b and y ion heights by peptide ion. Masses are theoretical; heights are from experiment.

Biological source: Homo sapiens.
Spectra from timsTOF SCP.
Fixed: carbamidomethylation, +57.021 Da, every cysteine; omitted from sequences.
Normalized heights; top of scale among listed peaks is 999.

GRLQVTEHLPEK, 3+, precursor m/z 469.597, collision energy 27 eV
276.155 658 y2
312.179 941 y5++
327.214 632 b3
328.198 722 b6++
373.208 606 y3
455.272 677 b4
461.249 999 b8++
486.292 709 y4
517.791 632 b9++
554.341 335 b5
566.317 586 b10++
623.351 696 y5
630.838 683 b11++
655.389 593 b6
752.394 561 y6
784.431 567 b7
853.441 541 y7
921.490 419 b8
952.510 258 y8

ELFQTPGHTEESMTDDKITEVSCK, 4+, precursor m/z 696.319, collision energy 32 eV
243.134 837 b2
307.143 733 y2
390.202 772 b3
394.175 480 y3
482.760 551 y8++
493.244 999 y4
518.261 539 b4
540.274 545 y9++
619.309 545 b5
622.286 298 y5
648.311 597 y11++
723.334 571 y6
757.347 545 y13++
836.418 525 y7
886.390 655 y15++
936.914 169 y16++
1079.540 448 y9
1082.480 811 y19++
1133.004 545 y20++
1194.567 480 y10

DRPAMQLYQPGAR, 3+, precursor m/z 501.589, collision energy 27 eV
303.178 92 y3
350.166 344 b6++
400.230 543 y4
406.708 475 b7++
440.225 320 b4
528.289 354 y5
571.266 999 b5
691.352 150 y6
699.324 238 b6
804.436 364 y7
812.408 422 b7
975.472 340 b8
1103.530 291 b9

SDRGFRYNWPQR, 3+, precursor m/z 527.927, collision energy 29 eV
303.178 607 y2
359.167 656 b3
360.183 999 b6++
400.230 975 y3
416.189 662 b4
510.262 607 y7++
583.796 466 y8++
586.310 398 y4
591.776 723 b9++
612.307 736 y9++
700.353 454 y5
704.331 558 b11++
719.358 435 b6
863.416 325 y6

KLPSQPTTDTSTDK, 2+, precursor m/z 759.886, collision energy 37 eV
363.187 999 y3
551.267 537 y5
554.330 592 b5
965.442 351 y9
1093.501 675 y10
1277.586 518 y12

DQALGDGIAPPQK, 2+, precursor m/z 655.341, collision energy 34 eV
315.130 999 b3
372.224 566 y3
428.214 608 b4
469.277 599 y4
540.314 566 y5
600.262 749 b6
710.420 425 y7
770.368 774 b8
841.405 666 b9
882.468 491 y9
995.552 92 y10
1035.510 749 b11
1066.589 508 y11